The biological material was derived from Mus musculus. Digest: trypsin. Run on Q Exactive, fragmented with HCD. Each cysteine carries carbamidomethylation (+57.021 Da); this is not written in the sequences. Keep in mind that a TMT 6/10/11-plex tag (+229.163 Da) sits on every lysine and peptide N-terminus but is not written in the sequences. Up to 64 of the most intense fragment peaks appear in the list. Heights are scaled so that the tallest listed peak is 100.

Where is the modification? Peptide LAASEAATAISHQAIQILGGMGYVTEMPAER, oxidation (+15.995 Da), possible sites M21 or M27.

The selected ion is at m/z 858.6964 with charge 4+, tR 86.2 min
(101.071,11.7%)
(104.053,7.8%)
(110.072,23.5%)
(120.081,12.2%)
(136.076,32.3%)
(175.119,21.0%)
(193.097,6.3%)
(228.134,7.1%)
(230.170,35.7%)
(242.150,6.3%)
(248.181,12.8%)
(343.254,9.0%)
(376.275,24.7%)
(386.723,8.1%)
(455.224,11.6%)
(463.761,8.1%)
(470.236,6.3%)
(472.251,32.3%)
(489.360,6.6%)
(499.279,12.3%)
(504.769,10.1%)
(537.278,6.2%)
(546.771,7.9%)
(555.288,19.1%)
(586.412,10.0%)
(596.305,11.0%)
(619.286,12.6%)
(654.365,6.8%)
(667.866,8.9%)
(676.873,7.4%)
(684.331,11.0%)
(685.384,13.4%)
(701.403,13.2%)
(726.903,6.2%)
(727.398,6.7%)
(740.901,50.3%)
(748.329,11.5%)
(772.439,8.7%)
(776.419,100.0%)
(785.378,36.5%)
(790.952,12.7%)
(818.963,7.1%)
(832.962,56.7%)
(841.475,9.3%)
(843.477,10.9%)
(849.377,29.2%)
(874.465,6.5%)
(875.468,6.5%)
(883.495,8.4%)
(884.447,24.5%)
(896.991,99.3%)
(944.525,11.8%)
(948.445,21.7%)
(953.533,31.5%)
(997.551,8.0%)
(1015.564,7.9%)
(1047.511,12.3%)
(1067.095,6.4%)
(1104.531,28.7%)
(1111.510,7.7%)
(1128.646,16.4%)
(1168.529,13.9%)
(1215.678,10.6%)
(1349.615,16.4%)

Site: M27. Peptide: LAASEAATAISHQAIQILGGMGYVTEM(ox)PAER. ion(s): y7 at 849.377, y8 at 948.445 and y10 at 1168.529 | fits: M27 | does not fit: M21.

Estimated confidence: 99%
Interpreted peaks:
m/z 175.12: y1
m/z 472.25: y4
m/z 619.29: y5
m/z 748.33: y6
m/z 849.38: y7
m/z 948.45: y8
m/z 1111.51: y9
m/z 1168.53: y10
m/z 343.25: b1
m/z 701.40: b5
m/z 772.44: b6
m/z 843.48: b7
m/z 944.53: b8
m/z 1015.56: b9
m/z 1128.65: b10
m/z 1215.68: b11
m/z 676.87: b12^2
m/z 740.90: b13^2
m/z 776.42: b14^2
m/z 832.96: b15^2
m/z 896.99: b16^2
m/z 953.53: b17^2
m/z 1067.10: b20^2
m/z 455.22: y4-NH3
m/z 555.29: y5-CH4SO
m/z 684.33: y6-CH4SO
m/z 785.38: y7-CH4SO
m/z 884.45: y8-CH4SO
m/z 1047.51: y9-CH4SO
m/z 1104.53: y10-CH4SO
m/z 1349.62: y13-CH4SO
m/z 997.55: b9-H2O
m/z 667.87: b12-H2O^2
m/z 228.13: internal LGG
m/z 242.15: internal IQ
m/z 101.07: immonium Q
m/z 104.05: immonium M
m/z 110.07: immonium H
m/z 136.08: immonium Y
m/z 230.17: tag ion